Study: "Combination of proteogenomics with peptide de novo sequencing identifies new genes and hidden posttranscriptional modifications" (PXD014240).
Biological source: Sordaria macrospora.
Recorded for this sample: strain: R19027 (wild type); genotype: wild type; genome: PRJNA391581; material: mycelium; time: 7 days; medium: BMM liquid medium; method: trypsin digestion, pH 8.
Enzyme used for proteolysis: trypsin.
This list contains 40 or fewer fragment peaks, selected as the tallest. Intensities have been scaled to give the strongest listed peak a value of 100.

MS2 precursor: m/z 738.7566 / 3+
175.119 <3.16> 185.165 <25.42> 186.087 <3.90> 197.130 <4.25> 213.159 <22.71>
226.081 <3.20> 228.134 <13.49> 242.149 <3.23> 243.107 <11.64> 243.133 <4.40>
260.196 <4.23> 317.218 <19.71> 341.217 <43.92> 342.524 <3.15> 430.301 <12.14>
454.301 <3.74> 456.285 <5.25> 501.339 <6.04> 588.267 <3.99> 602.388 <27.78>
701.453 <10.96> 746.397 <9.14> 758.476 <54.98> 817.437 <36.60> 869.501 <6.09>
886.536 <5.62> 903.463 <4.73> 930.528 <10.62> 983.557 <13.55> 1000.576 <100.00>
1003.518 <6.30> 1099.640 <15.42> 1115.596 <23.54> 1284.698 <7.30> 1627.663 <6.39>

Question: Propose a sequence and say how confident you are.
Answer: LVQIEYALNAVNQGVTALGIK
Match probability: 99%
Lower-ranked matches: none

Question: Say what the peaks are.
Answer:
185.165 → a2
186.087 → NA internal
213.159 → b2
228.134 → VQ internal
242.149 → QI internal
243.107 → NQ internal
243.133 → IE internal
260.196 → y2
317.218 → y3
341.217 → b3
430.301 → y4
454.301 → b4
501.339 → y5
602.388 → y6
701.453 → y7
746.397 → b6
758.476 → y8
817.437 → b7
869.501 → y9-NH3
886.536 → y9
930.528 → b8
983.557 → y10-NH3
1000.576 → y10
1099.640 → y11
1115.596 → b10